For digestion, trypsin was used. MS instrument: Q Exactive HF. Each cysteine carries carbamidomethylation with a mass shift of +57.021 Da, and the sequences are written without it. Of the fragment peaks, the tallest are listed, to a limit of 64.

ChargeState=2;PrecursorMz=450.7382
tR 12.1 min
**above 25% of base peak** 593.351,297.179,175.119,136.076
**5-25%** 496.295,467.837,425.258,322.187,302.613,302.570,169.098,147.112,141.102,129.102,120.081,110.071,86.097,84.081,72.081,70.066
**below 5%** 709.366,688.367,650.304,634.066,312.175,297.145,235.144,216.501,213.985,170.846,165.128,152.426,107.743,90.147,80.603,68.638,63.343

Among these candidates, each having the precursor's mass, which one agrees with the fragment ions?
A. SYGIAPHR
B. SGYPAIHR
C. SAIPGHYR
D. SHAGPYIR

B
Matches among the b and y ions: 4 for A, 6 for B, 1 for C and 1 for D.

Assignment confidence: 99%
Interpreted peaks:
70.066,imm(P)
86.097,imm(L/I)
110.071,imm(H)
136.076,imm(Y)
141.102,int. PA-28
169.098,int. PA
175.119,y1
297.179,y5^2
312.175,y2
322.187,int. AIH
425.258,y3
496.295,y4
593.351,y5